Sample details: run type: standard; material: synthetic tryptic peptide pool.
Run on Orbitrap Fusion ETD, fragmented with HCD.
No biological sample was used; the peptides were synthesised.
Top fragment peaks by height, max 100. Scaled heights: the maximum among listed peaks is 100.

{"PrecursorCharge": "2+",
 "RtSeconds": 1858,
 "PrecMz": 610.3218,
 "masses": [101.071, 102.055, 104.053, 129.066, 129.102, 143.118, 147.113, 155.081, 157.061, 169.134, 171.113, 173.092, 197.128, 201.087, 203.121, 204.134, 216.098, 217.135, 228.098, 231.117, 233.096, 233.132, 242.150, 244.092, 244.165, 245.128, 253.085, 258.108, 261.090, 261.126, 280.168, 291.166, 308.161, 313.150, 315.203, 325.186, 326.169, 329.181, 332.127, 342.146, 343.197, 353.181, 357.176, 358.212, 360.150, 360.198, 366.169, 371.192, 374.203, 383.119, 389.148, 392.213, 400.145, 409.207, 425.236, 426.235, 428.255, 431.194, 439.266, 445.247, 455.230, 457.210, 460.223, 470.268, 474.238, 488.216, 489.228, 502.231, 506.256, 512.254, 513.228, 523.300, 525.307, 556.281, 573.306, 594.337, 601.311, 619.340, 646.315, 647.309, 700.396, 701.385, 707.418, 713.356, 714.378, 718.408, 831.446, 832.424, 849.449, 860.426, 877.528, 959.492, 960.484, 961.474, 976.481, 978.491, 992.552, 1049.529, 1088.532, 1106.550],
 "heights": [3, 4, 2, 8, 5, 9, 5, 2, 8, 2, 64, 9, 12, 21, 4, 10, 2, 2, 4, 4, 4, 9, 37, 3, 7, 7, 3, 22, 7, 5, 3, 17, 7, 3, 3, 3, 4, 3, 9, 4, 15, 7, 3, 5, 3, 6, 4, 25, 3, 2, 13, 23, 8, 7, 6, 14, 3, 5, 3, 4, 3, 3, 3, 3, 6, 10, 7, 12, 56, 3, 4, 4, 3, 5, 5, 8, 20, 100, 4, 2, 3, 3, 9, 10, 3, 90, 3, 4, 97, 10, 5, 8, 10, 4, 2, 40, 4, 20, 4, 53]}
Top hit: LGAEMVINTSGK 0.99
Monoisotopic mass: 1218.6278 Da
Explained intensity: 76%
Residues whose order the peaks leave open: none
Ion assignments:
101.071: internal GA-CO
102.055: immonium E
104.053: immonium M
129.066: internal GA
129.102: y1-H2O
143.118: a2
147.113: y1
171.113: b2
173.092: internal AE-CO
201.087: internal AE
203.121: internal MV-CO
204.134: y2
216.098: internal NT
231.117: internal MV
233.096: internal EM-CO
242.150: b3
258.108: internal GAE
261.090: internal EM
291.166: y3
329.181: internal INT
332.127: internal AEM
343.197: a4
353.181: b4-H2O
360.150: internal NTSG
371.192: b4
374.203: y4-H2O
389.148: internal GAEM
392.213: y4
428.255: internal VINT
431.194: internal AEMV
474.238: a5
489.228: y5-NH3
502.231: b5
506.256: y5
619.340: y6
700.396: y7-H2O
701.385: y7-NH3
714.378: b7
718.408: y7
831.446: y8-H2O
832.424: y8-NH3
849.449: y8
960.484: y9-H2O
961.474: y9-H2O+i
978.491: y9
1049.529: y10
1088.532: y11-H2O
1106.550: y11